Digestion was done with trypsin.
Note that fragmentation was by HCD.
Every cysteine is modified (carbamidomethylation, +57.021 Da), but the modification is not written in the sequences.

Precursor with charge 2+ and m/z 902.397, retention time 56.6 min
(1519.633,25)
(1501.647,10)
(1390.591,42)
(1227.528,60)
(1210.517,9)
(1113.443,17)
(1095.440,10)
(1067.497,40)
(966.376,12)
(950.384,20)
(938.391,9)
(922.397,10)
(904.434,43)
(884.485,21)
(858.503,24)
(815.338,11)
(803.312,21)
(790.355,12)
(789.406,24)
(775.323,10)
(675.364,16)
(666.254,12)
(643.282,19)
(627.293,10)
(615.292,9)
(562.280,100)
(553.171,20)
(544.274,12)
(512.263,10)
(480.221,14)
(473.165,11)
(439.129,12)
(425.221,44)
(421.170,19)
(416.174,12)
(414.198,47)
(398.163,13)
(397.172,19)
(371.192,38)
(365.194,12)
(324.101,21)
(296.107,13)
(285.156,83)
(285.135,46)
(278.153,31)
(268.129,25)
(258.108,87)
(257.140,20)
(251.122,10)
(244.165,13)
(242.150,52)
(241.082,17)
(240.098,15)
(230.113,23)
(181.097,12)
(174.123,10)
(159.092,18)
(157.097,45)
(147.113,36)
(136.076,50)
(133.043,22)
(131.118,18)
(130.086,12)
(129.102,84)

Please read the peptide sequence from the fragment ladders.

The precursor at m/z 902.397 with charge 2+ has a neutral mass of 1802.779 Da.

y series from the C-terminal end, starting value H2O + H+ (19.018):
y1 147.113: +128.095 = K
y2 278.153: +131.040 = M
y3 425.221: +147.068 = F
y4 562.280: +137.059 = H
y5 675.364: +113.084 = L/I
y6 789.406: +114.042 = N
y7 904.434: +115.028 = D
y8 1067.497: +163.063 = Y
y9 1227.528: +160.031 = C(+57.02)
y10 1390.591: +163.063 = Y
y11 1519.633: +129.042 = E
MH+ minus the last y ion: 284.15 = maybe Q + R; order not shown

Reading from the N-terminal end, the b series starts at a proton (1.007):
b(n) 157.097: +156.090 = maybe R, or G + V; order not shown
b(n) 285.156: +128.059 = Q
b(n) 414.198: +129.042 = E

From these steps alone: [gap 156.090]QEYCYDNLHFMK. Mass does not tell L from I, so L stands for either.

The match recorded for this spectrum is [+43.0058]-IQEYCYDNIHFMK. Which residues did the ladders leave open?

156.090 Da is [+43.0058]-I, whose residues add up to 156.090.
Total: 1802.776 Da calculated, 1802.779 Da from the precursor.

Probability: 0.99
Peak identities: {"147.11": "y1", "278.15": "y2", "425.22": "y3", "562.28": "y4", "675.36": "y5", "789.41": "y6", "904.43": "y7", "1067.50": "y8", "1227.53": "y9", "1390.59": "y10", "1519.63": "y11", "157.10": "b1", "285.16": "b2", "414.20": "b3", "130.09": "y1-NH3", "544.27": "y4-H2O", "815.34": "y12-H2O++", "268.13": "b2-NH3", "397.17": "b3-NH3", "129.10": "a1", "230.11": "int. QE-CO", "240.10": "int. QE-H2O", "257.14": "int. HF-CO", "258.11": "int. QE", "285.14": "int. HF", "296.11": "int. YC-CO", "324.10": "int. YC", "365.19": "int. NIH", "416.17": "int. HFM", "421.17": "int. QEY", "439.13": "int. CYD", "480.22": "int. DNIH", "512.26": "int. NIHF", "553.17": "int. CYDN", "133.04": "C(cam) immonium", "136.08": "Y immonium"}